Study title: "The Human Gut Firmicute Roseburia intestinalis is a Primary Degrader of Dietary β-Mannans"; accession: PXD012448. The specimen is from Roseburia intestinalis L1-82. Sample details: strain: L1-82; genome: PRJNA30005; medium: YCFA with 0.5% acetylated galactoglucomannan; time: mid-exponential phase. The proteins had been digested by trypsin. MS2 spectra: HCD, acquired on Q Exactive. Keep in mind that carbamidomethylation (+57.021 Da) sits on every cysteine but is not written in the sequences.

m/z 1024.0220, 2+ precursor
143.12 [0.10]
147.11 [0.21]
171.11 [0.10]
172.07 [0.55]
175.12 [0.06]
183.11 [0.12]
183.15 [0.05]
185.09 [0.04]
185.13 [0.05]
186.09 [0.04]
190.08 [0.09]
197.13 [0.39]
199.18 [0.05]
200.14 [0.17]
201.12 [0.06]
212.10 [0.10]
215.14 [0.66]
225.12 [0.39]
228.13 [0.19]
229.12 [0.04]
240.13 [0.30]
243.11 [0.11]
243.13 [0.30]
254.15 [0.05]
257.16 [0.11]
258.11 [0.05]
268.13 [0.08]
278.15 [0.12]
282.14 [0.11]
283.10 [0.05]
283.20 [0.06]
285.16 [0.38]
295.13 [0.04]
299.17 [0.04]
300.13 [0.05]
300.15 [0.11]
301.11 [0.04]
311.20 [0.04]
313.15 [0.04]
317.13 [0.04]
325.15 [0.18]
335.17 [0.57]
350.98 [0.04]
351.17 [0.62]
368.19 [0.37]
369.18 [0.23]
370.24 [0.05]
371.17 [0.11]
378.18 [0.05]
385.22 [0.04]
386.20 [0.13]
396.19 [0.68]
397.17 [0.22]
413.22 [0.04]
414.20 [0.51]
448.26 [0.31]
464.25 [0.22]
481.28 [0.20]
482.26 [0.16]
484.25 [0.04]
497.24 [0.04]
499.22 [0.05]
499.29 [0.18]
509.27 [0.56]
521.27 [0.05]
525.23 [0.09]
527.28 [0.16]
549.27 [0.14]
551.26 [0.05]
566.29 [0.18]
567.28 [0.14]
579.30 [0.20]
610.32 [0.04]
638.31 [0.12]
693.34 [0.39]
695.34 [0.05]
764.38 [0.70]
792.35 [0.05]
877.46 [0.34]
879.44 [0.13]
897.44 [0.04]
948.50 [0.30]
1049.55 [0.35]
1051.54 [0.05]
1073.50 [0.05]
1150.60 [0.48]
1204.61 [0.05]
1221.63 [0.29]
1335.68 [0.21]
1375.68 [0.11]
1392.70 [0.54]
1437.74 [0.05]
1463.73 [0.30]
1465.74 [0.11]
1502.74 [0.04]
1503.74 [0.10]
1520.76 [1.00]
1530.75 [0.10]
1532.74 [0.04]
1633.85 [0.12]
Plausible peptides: {"EIGNIGAGNATTAIANMLGMK": "secure"}
Elemental formula: C85H147N25O29S2; Calculated mass: 2046.0238 Da; Error: +2.8 ppm; Matched intensity: 71%; Backbone bonds with an ion: 19 of 20; Protein match: CheC-like family protein (cheC, C7GBT2); Taxon: Roseburia intestinalis; Observed mass: 2046.029 Da
Peak labels: 143.12 is int(IG-CO), 147.11 is y1, 171.11 is int(IG), 172.07 is int(GN), 185.13 is int(AI), 186.09 is int(NA), 200.14 is int(NI-CO), 215.14 is a2, 225.12 is b2-H2O, 228.13 is int(NI), 243.11 is int(AGN), 243.13 is b2, 278.15 is y2, 282.14 is b3-H2O, 285.16 is int(IGN), 299.17 is int(IAN), 300.13 is int(GAGN), 300.15 is b3, 317.13 is int(ANM), 335.17 is y3, 386.20 is a4, 396.19 is b4-H2O, 397.17 is b4-NH3, 414.20 is b4, 448.26 is y4, 499.29 is a5, 509.27 is b5-H2O, 527.28 is b5, 566.29 is b6-H2O, 567.28 is b6-NH3, 579.30 is y5, 638.31 is b7-NH3, 693.34 is y6, 695.34 is b8-NH3, 764.38 is y7, 877.46 is y8, 897.44 is b10, 948.50 is y9, 1049.55 is y10, 1150.60 is y11, 1204.61 is y12-NH3, 1221.63 is y12, 1335.68 is y13, 1375.68 is y14-NH3, 1392.70 is y14, 1463.73 is y15, 1502.74 is y16-H2O, 1503.74 is y16-NH3, 1520.76 is y16, 1633.85 is y17